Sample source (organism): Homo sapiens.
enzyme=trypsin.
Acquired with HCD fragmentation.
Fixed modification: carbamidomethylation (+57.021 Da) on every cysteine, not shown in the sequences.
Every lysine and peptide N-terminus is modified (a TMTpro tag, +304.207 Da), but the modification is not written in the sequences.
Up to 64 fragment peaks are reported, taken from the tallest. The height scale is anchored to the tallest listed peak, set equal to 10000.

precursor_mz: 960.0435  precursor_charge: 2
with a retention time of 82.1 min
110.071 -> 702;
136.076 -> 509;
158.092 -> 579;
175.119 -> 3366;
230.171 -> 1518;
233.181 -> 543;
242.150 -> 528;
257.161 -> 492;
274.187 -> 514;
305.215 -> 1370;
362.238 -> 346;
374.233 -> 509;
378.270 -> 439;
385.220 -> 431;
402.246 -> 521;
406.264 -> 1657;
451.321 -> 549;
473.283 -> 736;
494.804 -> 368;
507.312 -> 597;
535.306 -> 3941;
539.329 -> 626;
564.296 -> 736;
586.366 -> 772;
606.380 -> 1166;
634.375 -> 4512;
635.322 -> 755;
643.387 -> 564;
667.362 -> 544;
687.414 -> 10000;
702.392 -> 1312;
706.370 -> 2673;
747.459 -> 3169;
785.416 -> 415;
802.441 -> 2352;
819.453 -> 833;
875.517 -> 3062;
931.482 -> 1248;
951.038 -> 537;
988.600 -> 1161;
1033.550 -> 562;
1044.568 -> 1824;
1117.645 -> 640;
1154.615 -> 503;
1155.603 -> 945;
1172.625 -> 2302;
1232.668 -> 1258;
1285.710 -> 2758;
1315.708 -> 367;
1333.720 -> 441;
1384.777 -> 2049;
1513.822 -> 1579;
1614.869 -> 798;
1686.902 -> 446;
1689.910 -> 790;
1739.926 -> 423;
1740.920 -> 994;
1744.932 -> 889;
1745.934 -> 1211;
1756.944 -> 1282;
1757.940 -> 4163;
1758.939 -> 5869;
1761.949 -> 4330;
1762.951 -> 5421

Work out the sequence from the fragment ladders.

A precursor at m/z 960.0435 with charge 2+ means a neutral mass of 1918.072 Da.

The y series is read from the C-terminus and starts from water plus a proton (19.018):
y1 175.119: +156.101 = R
y2 274.187: +99.068 = V
y3 402.246: +128.059 = Q
y4 473.283: +71.037 = A
y5 586.366: +113.083 = L/I
y6 687.414: +101.048 = T
y7 802.441: +115.027 = D
y8 931.482: +129.041 = E
y9 1044.568: +113.086 = L/I
y10 1172.625: +128.057 = Q
y11 1285.710: +113.085 = L/I
y12 1384.777: +99.067 = V
y13 1513.822: +129.045 = E
End of the y ladder to MH+: 405.26 = T with the terminal +304.21

b ladder from the N-terminus, baseline proton = 1.007:
b1 406.264: +405.257 = T with the terminal +304.21
b2 535.306: +129.042 = E
b3 634.375: +99.069 = V
b4 747.459: +113.084 = L/I
b5 875.517: +128.058 = Q
b6 988.600: +113.083 = L/I
b7 1117.645: +129.045 = E
b8 1232.668: +115.023 = D
b9 1333.720: +101.052 = T

Match = TEVIQLEDTLAQVR, mass (calc.) = 1918.070 Da. The masses do not tell L from I, so that choice is not read from the ladders.

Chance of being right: 99%
Peak labels: 158.092 y1-NH3; 175.119 y1; 242.150 internal IQ; 257.161 y2-NH3; 274.187 y2; 305.215 intact tag; 378.270 a1; 385.220 y3-NH3; 402.246 y3; 406.264 b1; 473.283 y4; 507.312 a2; 535.306 b2; 586.366 y5; 606.380 a3; 634.375 b3; 687.414 y6; 747.459 b4; 785.416 y7-NH3; 802.441 y7; 875.517 b5; 931.482 y8; 951.038 p-H2O²⁺; 988.600 b6; 1044.568 y9; 1117.645 b7; 1154.615 y10-H2O; 1155.603 y10-NH3; 1172.625 y10; 1232.668 b8; 1285.710 y11; 1315.708 b9-H2O; 1333.720 b9; 1384.777 y12; 1513.822 y13